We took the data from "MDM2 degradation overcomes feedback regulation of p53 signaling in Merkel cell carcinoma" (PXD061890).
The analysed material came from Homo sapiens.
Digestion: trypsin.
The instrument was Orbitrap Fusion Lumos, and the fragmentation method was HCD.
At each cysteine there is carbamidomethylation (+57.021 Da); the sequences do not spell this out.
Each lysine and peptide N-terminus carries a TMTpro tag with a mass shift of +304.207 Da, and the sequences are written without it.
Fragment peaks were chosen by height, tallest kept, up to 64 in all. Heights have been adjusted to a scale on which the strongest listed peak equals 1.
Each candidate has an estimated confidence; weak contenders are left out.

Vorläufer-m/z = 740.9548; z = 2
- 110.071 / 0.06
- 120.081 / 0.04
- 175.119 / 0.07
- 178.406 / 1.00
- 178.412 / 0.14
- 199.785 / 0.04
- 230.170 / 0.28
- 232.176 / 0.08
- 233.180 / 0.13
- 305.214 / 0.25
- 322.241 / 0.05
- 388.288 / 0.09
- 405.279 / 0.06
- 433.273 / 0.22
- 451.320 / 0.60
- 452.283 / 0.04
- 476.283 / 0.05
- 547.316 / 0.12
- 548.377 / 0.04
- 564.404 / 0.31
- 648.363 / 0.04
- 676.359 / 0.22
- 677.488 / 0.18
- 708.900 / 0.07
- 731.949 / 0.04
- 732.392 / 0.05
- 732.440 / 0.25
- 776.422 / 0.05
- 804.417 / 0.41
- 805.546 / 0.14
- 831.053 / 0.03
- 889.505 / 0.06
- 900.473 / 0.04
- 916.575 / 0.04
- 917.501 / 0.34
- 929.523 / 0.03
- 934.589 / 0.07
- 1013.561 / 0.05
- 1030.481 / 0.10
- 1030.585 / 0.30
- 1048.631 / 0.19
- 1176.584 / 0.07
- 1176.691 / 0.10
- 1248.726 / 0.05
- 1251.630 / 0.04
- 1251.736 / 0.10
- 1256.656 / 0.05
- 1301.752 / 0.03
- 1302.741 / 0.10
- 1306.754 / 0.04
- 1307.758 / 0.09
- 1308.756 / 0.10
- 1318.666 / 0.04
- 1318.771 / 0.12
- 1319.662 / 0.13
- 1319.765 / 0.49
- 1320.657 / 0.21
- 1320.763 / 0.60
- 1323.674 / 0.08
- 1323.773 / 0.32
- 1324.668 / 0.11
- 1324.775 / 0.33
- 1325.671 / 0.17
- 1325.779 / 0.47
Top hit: QNEQLIK
P(correct): 60%
Could also be: QNEQLLK (40%)
These differ only by I and L, which have the same mass.
Precursor neutral mass: 1479.895 Da
Ions assigned under the best match: {"y1": 451.320, "y2": 564.404, "y3": 677.488, "y4": 805.546, "y5": 934.589, "y6": 1048.631, "b1": 433.273, "b2": 547.316, "b3": 676.359, "b4": 804.417, "b5": 917.501, "b6": 1030.585, "y5-H2O": 916.575, "b5-NH3": 900.473, "b6-NH3": 1013.561, "a1": 405.279, "a3": 648.363, "a4": 776.422, "a5": 889.505, "parent-H2O++": 731.949, "parent-NH3++": 732.440, "whole tag": 305.214}